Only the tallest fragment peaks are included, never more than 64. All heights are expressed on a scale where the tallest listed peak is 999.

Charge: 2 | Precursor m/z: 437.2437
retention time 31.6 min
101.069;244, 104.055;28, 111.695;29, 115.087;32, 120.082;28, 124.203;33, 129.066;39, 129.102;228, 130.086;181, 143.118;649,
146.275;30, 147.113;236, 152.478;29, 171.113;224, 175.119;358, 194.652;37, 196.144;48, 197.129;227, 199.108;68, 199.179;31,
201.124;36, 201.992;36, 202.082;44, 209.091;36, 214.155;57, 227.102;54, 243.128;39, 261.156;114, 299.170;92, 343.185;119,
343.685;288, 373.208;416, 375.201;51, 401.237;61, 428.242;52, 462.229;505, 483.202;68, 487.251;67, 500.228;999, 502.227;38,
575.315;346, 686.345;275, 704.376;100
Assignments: y1-H2O = 129.10, y1-NH3 = 130.09, a2 = 143.12, y1 = 147.11, b2 = 171.11, internal IS = 201.12, internal SN = 202.08, y2 = 261.16, b3 = 299.17, y6-H2O^2 = 343.19, y3 = 375.20, p-H2O^2 = 428.24, y4 = 462.23, y5 = 575.32, y6-NH3 = 686.35
Top hit: GLQISNNK - very strong
Calculated mass: 872.4716 Da; Mass error: +1.4 ppm; Intensity explained: 47%; Backbone bonds with an ion: 6 of 7; Protein match: Uncharacterized protein, isoform B (Dmel\CG15824, Q9VPV1); Position in protein: 209-216; Organism: Drosophila melanogaster

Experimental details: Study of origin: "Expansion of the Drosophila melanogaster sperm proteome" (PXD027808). The biological material was derived from Drosophila melanogaster. Experimental condition: strain: w1118; material: sperm from seminal vesicles; time: 7 days old; medium: cornmeal medium. The enzyme used for digestion was trypsin. Spectra from Q Exactive.